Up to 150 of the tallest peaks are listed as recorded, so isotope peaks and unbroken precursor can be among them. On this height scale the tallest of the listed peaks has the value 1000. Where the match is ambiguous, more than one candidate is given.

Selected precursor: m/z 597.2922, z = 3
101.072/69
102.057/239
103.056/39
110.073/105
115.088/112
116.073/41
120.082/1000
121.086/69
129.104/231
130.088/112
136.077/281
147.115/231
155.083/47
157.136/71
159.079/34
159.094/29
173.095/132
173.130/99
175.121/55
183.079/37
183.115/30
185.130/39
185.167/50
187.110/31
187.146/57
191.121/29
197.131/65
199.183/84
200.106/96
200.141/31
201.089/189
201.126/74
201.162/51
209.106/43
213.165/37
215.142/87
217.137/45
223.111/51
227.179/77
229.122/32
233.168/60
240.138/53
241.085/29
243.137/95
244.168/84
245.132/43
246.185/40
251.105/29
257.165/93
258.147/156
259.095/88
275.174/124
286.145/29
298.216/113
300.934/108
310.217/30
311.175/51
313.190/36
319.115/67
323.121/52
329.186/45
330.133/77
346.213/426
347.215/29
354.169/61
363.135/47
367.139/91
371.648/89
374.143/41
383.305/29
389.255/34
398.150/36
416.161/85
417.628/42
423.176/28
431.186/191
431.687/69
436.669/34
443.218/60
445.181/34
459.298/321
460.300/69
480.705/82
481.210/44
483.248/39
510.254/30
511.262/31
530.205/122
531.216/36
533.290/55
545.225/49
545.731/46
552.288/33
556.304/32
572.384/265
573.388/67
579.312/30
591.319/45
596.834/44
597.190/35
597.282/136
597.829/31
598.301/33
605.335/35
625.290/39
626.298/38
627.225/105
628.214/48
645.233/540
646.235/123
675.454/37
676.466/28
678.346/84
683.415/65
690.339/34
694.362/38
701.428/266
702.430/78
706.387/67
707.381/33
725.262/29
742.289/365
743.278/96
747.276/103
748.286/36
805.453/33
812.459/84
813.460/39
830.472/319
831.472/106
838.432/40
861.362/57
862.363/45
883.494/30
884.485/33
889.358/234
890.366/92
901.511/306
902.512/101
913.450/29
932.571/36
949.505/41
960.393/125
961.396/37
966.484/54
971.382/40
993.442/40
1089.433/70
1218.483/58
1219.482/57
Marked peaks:
ion	m/z
Imm-Q	101.072
Imm-E	102.057
Imm-H	110.073
Imm-F	120.082
Imm-F+i	121.086
y1-H2O	129.104
y1-NH3	130.088
Imm-Y	136.077
y1	147.115
internal LA-CO	157.136
internal AE-CO	173.095
internal AE-H2O	183.079
internal LA	185.130
internal LL-CO	199.183
internal AQ	200.106
internal AE	201.089
internal EL-CO	215.142
internal PF-CO	217.137
internal LL	227.179
internal EE-H2O	241.085
internal EL	243.137
internal PF	245.132
a2	251.105
y2-H2O	257.165
y2-NH3	258.147
internal EE	259.095
y2	275.174
internal LLA	298.216
internal LAQ	313.190
b5²⁺	323.121
y3-NH3	329.186
internal AEE	330.133
y3	346.213
y3+i	347.215
b6-NH3²⁺	363.135
internal HND	367.139
b6²⁺	371.648
b3-H2O	398.150
b3	416.161
b7-NH3²⁺	436.669
internal AEEL	443.218
b7²⁺	445.181
y4	459.298
y4+i	460.300
b8²⁺	480.705
b8²⁺+i	481.210
b4	530.205
b9²⁺	545.225
b9²⁺+i	545.731
y5	572.384
y5+i	573.388
b5-H2O	627.225
b5	645.233
b5+i	646.235
y6-H2O	683.415
y6	701.428
y6+i	702.430
b6-NH3	725.262
b6	742.289
y7-H2O	812.459
y7-H2O+i	813.460
y7	830.472
y7+i	831.472
a7	861.362
a7+i	862.363
y8-H2O	883.494
y8-NH3	884.485
b7	889.358
b7+i	890.366
y8	901.511
y8+i	902.512
b8	960.393
b8+i	961.396
b9	1089.433
b10	1218.483
b10+i	1219.482
Proposed peptide: DYHNDPFAEELLAQK (prob. 99%)
Mods: none | Theoretical neutral mass: 1788.8319 Da | Precursor error: +12.8 ppm | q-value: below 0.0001 | Species: Leuconostoc gelidum | Measured neutral mass: 1788.855 Da | Residues the ladder does not order: D1-H3

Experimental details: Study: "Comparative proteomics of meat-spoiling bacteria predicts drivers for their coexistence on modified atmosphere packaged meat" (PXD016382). Experimental condition: material: bacterial cells; medium: meat simulation medium; time: exponential growth phase. Proteolysis was carried out with trypsin. Spectra were recorded on Q Exactive HF-X using HCD fragmentation.